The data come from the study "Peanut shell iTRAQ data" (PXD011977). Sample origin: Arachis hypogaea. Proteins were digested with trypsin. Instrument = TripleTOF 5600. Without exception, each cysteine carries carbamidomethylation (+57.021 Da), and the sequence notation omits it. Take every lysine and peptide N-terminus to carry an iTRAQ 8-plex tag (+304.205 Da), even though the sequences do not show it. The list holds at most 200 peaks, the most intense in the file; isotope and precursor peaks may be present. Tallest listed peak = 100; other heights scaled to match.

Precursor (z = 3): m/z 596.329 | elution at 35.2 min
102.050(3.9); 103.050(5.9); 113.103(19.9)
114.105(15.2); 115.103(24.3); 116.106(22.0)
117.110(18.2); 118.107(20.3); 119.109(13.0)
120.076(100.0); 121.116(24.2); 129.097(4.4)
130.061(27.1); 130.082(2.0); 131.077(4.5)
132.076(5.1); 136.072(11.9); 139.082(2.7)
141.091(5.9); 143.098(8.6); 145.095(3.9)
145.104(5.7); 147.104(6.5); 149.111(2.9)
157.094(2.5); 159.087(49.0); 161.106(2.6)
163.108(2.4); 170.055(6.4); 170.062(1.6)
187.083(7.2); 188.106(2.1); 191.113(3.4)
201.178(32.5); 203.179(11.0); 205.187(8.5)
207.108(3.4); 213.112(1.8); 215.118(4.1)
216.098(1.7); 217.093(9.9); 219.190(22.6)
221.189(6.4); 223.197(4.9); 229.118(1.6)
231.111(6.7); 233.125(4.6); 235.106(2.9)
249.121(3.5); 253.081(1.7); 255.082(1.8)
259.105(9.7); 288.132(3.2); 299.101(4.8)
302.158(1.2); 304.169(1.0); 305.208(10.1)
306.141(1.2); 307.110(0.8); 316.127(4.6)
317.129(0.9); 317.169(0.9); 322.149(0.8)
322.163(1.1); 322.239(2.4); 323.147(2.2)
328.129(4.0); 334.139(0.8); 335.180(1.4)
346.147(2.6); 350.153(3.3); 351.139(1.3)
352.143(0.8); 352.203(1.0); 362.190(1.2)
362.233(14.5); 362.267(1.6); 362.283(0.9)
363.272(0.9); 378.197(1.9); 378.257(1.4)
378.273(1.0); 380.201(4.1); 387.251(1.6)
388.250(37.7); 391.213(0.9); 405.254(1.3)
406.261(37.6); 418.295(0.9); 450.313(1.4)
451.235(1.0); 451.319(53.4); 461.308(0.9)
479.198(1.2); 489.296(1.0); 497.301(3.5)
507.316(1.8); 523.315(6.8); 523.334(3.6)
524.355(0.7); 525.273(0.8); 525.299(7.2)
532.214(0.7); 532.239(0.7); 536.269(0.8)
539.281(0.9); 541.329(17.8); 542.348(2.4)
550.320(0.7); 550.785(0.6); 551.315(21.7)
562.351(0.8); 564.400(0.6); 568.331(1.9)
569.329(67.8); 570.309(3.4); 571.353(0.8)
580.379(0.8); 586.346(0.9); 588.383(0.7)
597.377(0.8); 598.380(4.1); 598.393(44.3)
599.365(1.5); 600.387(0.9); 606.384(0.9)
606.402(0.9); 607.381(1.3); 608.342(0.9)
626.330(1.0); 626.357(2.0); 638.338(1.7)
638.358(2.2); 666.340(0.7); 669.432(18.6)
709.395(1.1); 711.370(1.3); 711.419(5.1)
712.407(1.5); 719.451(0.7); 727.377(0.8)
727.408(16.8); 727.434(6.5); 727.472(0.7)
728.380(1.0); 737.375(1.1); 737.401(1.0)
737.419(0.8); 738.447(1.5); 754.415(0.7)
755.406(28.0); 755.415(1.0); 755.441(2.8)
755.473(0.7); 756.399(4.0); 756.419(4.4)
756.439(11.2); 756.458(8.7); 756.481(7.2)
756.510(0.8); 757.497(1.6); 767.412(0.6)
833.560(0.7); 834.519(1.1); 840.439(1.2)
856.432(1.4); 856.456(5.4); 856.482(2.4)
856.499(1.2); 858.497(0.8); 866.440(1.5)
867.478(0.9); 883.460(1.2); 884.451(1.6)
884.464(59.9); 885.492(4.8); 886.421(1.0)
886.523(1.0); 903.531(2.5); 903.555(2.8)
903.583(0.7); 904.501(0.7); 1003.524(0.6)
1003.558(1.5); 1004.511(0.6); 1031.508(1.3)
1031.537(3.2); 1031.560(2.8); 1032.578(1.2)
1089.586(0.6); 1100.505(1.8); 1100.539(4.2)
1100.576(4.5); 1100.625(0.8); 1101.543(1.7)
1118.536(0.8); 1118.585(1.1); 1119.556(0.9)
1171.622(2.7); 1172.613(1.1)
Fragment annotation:
* 451.319 = y(1)
* 598.380 = y(2)
* 669.432 = y(3)
* 756.458 = y(4)
* 903.531 = y(5)
* 1032.578 = y(6)
* 406.261 = b(1)
* 569.329 = b(2)
* 755.406 = b(3)
* 884.451 = b(4)
* 1031.508 = b(5)
* 1118.536 = b(6)
* 580.379 = y(2)-H2O
* 738.447 = y(4)-H2O
* 551.315 = b(2)-H2O
* 737.401 = b(3)-H2O
* 866.440 = b(4)-H2O
* 1100.539 = b(6)-H2O
* 378.273 = a(1)
* 541.329 = a(2)
* 727.408 = a(3)
* 856.456 = a(4)
* 1003.524 = a(5)
* 113.103 = reporter
* 114.105 = reporter
* 115.103 = reporter
* 116.106 = reporter
* 117.110 = reporter
* 118.107 = reporter
* 119.109 = reporter
* 121.116 = reporter
* 1101.543 = b(6)-H2O iso1
Leading candidate: TYWEFSAFK (0.99)
PTMs: only the fixed ones
Molecular formula: C73[13C]14H123N17[15N]2O21
Calculated monoisotopic mass: 1785.9551 Da
Matched intensity: 36%
Bonds covered: 8 of 8
Order taken from the database: none